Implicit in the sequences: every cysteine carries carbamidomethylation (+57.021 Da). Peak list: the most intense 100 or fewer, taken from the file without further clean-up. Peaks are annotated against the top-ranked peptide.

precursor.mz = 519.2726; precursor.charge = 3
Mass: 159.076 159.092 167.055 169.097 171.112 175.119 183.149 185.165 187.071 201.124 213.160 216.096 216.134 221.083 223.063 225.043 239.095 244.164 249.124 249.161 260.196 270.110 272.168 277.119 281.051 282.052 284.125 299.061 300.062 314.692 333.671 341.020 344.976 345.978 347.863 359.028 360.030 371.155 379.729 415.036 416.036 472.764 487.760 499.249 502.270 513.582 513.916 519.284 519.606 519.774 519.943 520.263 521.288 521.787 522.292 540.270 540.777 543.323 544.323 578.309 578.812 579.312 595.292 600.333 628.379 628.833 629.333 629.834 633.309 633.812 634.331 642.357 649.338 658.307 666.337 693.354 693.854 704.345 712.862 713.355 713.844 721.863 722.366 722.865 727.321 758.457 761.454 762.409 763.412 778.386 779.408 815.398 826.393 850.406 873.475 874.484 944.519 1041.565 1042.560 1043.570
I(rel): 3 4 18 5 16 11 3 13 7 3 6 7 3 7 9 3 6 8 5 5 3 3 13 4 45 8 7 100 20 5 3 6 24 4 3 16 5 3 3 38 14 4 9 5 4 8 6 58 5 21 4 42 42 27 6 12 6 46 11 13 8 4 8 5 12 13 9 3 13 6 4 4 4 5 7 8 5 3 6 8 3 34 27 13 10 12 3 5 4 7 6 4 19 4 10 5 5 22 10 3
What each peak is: 171.112: b2, 175.119: y1, 272.168: y5++, 284.125: int PAD, 371.155: int PADS, 379.729: y7++, 472.764: y9++, 499.249: int PADSK, 521.288: y10++, 521.787: y10++ isotope, 522.292: y10++ 2nd isotope, 543.323: y5, 544.323: y5 isotope, 578.309: y11++, 578.812: y11++ isotope, 579.312: y11++ 2nd isotope, 628.833: y12++, 629.333: y12++ isotope, 629.834: y12++ 2nd isotope, 693.354: y13++, 693.854: y13++ isotope, 712.862: y14-H2O++, 713.355: y14-NH3++, 721.863: y14++, 722.366: y14++ isotope, 722.865: y14++ 2nd isotope, 758.457: y7, 873.475: y8, 874.484: y8 isotope, 944.519: y9, 1041.565: y10, 1042.560: y10 isotope, 1043.570: y10 2nd isotope
ID: LGETNPADSKPGTIR
Confidence: secure, 99%
Mods: none | Molecular formula: C65H110N20O24 | Calculated mass: 1554.8002 Da | Error: -2.7 ppm | Explained intensity: 36% | Bond coverage: 10 of 14 | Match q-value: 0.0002 | Neutral mass: 1554.796 Da | Residues the ladder does not order: S9-K10, P11-I14

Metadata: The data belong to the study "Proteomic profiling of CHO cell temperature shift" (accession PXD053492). Sample species: Cricetulus griseus. Conditions of this sample: strain: CHO-K1 (monoclonal antibody producing); material: cells; medium: SFM-II; treatment: 37 °C (no shift). The protease used was trypsin. For these measurements the instrument was Orbitrap Eclipse and fragmentation was done by HCD.